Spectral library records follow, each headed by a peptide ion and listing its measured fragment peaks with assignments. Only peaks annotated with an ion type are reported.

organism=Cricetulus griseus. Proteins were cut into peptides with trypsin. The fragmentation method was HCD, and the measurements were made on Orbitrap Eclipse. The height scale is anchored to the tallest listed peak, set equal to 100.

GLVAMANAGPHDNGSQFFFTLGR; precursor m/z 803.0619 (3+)
171.11 46 b2
175.12 26 y1
232.14 14 y2
270.18 55 b3
341.22 35 b4
446.27 14 y4
593.34 23 y5
740.41 21 y6
811.89 26 y14(2+)
840.40 36 y15(2+)
875.92 29 y16(2+)
887.48 18 y7
932.94 31 y17(2+)
933.44 40 y17(2+) isotope
968.46 65 y18(2+)
968.96 91 y18(2+) isotope
1025.47 14 y19-NH3(2+)
1033.98 65 y19(2+)
1060.99 16 y20-NH3(2+)
1069.50 100 y20(2+)
1119.03 19 y21(2+)
1273.63 17 y11
1388.66 14 y12
1389.67 18 y12 isotope
Confidence: secure

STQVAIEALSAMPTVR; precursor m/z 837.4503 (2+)
171.08 10 b2-H2O
175.12 25 y1
200.14 6 internal QV-CO
228.13 9 internal QV
230.11 5 internal TQ
299.14 28 b3-H2O
299.17 7 internal QVA
317.15 36 b3
385.21 4 internal AIEA
388.22 5 a4
398.20 7 b4-H2O
416.21 28 b4
455.26 8 y4-NH3
459.26 5 a5
469.24 15 b5-H2O
472.29 80 y4
487.25 33 b5
582.33 6 b6-H2O
600.34 13 b6
603.33 44 y5
674.37 44 y6
711.37 5 b7-H2O
729.38 9 b7
761.40 83 y7
782.41 8 b8-H2O
800.42 20 b8
874.48 52 y8
945.52 63 y9
1056.55 7 y10-H2O
1074.56 100 y10
1187.65 64 y11
1258.68 68 y12
1357.75 16 y13
1358.76 17 y13 isotope
Confidence: secure

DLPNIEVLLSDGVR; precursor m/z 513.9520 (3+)
175.12 18 y1
184.11 4 internal PN-CO
199.18 14 internal LL-CO
200.14 6 internal NI-CO
201.12 95 a2
212.10 33 internal PN
227.18 8 internal LL
228.13 4 internal NI
229.12 14 b2
323.68 4 y6(2+)
325.19 19 internal LPN
331.21 35 y3
440.21 6 b4
446.24 20 y4
454.23 25 internal PNIE
533.27 100 y5
536.27 4 b5-NH3
553.30 37 b5
646.35 66 y6
656.37 15 y12(2+)
666.38 23 internal PNIEVL
682.34 10 b6
741.43 4 y7-H2O
753.41 5 a7
759.44 32 y7
781.41 17 b7
858.50 18 y8
894.50 4 b8
987.55 14 y9
1100.62 8 y10
1214.67 6 y11
Confidence: secure